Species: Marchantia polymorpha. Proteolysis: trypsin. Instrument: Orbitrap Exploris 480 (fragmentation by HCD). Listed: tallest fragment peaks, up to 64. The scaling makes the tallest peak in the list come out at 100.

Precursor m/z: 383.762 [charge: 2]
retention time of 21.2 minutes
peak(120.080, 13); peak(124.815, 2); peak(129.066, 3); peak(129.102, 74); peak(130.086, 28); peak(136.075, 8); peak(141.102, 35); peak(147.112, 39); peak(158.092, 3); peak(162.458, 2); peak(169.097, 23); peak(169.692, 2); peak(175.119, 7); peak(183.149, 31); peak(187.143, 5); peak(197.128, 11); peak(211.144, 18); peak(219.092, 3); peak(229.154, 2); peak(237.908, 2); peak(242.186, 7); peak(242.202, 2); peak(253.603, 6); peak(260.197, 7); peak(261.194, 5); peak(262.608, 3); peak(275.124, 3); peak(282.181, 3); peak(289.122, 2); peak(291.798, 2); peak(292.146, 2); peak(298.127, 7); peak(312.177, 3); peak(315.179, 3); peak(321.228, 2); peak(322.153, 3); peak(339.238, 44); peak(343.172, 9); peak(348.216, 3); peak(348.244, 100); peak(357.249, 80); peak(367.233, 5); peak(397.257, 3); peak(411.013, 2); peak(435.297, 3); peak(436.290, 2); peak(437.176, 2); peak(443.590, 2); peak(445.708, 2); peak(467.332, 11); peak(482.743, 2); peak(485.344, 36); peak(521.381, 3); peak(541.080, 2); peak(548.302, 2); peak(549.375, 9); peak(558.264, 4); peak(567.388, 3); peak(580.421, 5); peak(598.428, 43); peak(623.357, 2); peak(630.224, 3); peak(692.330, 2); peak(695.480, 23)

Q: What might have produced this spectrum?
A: APLKPLK (prob. 99%)

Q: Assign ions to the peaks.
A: 348.244 = y6²⁺; 357.249 = y3; 129.102 = y1-H2O; 339.238 = y3-H2O; 598.428 = y5; 147.112 = y1; 485.344 = y4; 141.102 = a2; 183.149 = internal PL-CO; 130.086 = y1-NH3; 695.480 = y6; 169.097 = b2; 211.144 = internal PL; 197.128 = b4-NH3²⁺; 467.332 = y4-H2O; 549.375 = internal PLKPL; 242.186 = y2-H2O; 260.197 = y2; 282.181 = b3; 436.290 = internal PLKP

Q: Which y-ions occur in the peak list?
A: y1, y2, y3, y4, y5 and y6.

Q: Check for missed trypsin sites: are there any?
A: Missed cleavages: none.

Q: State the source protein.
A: Uncharacterized protein (AXG93_163s1270, A0A176VCA7), residues 1224 to 1230.